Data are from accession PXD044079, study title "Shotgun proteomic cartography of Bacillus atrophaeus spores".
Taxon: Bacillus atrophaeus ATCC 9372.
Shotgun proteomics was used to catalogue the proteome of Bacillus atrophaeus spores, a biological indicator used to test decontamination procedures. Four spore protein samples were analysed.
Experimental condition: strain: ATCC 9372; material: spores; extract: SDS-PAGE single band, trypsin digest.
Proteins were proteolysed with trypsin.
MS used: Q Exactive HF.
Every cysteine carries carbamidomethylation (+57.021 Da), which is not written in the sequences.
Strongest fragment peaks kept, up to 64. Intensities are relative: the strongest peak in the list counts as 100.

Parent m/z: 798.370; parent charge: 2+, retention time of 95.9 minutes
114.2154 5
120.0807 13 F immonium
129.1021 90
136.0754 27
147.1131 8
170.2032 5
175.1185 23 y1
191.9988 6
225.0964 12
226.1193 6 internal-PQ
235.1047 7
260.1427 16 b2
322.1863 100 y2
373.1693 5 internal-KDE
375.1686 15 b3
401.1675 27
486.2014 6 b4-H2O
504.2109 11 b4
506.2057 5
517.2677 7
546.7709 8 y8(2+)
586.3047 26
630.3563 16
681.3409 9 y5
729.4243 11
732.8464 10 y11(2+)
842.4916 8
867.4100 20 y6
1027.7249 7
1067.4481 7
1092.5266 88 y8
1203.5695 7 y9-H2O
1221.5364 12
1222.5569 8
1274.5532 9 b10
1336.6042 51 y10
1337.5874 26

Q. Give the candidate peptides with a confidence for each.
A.
1. MKDEPQWMLDFR - high, 99%

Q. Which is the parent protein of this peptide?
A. FeS cluster formation protein (BATR1942_14250, A0ABM5M0W1), residues 40 to 51.

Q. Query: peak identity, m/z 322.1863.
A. Peak at m/z 322.1863, assigned y2: the last 2 residues (FR), charge 1+.